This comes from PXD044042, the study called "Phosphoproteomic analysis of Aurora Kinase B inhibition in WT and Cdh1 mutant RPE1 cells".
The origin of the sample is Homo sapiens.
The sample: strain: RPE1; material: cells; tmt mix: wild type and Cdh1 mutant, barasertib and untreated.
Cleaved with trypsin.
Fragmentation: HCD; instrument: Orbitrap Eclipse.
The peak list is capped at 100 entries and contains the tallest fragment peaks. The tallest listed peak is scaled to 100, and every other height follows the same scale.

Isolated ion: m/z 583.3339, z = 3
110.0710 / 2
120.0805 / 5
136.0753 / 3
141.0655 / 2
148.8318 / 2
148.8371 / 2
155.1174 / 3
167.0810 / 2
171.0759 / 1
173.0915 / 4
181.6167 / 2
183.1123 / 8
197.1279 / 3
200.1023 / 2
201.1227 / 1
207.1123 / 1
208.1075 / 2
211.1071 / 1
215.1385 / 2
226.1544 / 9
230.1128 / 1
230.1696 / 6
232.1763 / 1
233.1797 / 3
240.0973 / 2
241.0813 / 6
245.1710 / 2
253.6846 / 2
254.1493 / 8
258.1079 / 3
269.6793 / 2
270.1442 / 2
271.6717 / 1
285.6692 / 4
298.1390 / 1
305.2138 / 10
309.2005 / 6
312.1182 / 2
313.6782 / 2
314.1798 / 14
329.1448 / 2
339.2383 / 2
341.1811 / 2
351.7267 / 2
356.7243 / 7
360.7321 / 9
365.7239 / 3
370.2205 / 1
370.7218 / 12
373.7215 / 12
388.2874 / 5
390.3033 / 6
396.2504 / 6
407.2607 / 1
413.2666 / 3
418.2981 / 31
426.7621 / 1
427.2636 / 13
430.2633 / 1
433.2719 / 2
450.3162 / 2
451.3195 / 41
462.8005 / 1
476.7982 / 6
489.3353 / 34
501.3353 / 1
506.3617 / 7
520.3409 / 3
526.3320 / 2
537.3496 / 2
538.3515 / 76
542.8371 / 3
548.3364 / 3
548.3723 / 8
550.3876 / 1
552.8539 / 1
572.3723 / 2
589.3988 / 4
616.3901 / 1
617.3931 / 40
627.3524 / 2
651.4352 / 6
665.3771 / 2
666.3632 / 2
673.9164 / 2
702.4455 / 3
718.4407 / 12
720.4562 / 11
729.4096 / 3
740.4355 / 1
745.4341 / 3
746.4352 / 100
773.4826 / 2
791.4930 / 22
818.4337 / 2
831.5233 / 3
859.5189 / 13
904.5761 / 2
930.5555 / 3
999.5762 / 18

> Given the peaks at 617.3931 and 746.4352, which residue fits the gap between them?
The match is glutamate (E): gap 129.0421, residue mass 129.0426.

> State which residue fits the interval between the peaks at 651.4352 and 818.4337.
They sit 166.9985 apart, and that matches serine (S) with phosphorylation (residue mass 166.9984).

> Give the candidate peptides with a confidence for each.
(tmtpro)-IAQEIAS(ph)LSK(tmtpro)
How sure: confident

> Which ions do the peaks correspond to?
183.11	int. LS-H2O
200.10	int. AQ
201.12	int. LS
230.11	int. QE-CO
240.10	int. QE-H2O
258.11	int. QE
269.68	y_2++
305.21	intact tag
329.14	int. AQE
360.73	y_4-H3PO4++
390.30	a_1
396.25	y_5-H3PO4++
418.30	b_1
451.32	y_1
489.34	b_2
520.34	y_2-H2O
538.35	y_2
589.40	a_3
617.39	b_3
651.44	y_3
718.44	a_4
720.46	y_4-H3PO4
729.41	b_4-NH3
746.44	b_4
791.49	y_5-H3PO4
818.43	y_4
831.52	a_5
859.52	b_5
904.58	y_6-H3PO4
930.56	b_6
999.58	b_7-H3PO4

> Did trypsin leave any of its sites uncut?
No site was missed.

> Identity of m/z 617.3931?
Ion b_3 is the peak at m/z 617.3931: the first 3 residues (IAQ), charge 1+.